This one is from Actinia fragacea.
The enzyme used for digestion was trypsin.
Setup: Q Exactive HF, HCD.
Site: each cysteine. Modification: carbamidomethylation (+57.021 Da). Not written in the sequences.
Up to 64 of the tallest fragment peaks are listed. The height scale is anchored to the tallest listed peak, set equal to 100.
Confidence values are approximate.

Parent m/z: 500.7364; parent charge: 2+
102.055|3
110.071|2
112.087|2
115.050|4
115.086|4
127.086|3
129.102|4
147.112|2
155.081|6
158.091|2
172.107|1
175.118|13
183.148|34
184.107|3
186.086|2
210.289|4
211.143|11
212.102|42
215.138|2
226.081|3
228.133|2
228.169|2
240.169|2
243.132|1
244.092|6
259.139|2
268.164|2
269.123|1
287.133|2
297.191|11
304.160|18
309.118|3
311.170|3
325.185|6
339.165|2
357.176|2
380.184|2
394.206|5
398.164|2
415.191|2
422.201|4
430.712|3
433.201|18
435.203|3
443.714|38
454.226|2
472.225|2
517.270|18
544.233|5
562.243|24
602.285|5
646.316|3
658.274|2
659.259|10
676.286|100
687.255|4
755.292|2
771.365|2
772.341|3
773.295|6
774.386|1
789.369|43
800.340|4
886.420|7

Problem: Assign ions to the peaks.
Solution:
ion	m/z
y1 +R	175.118
y2 +E	304.160
y3 +E	433.201
y4 +E	562.243
y5 +N	676.286
y6 +L	789.369
y7 +P	886.420
y7++	443.714
y8++ +G	472.225
b2 +GG	115.050
b3 +P	212.102
b4 +L	325.185
y1-NH3	158.091
y2-NH3	287.133
y3-H2O	415.191
y4-H2O	544.233
y5-H2O	658.274
y5-NH3	659.259
y6-H2O	771.365
y6-NH3	772.341
y7-NH3++	435.203
b5-NH3	422.201
a3	184.107
a4	297.191
internal GP-CO	127.086
internal GP	155.081
internal PL-CO	183.148
internal PL	211.143
internal NE-H2O	226.081
internal LN	228.133
internal NE	244.092
internal GPL	268.164
internal LNE-H2O	339.165
internal LNE	357.176
internal PLNE	454.226
imm. E	102.055
imm. R-NH3	112.087

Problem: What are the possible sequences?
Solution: GGPLNEEER
Estimated confidence: high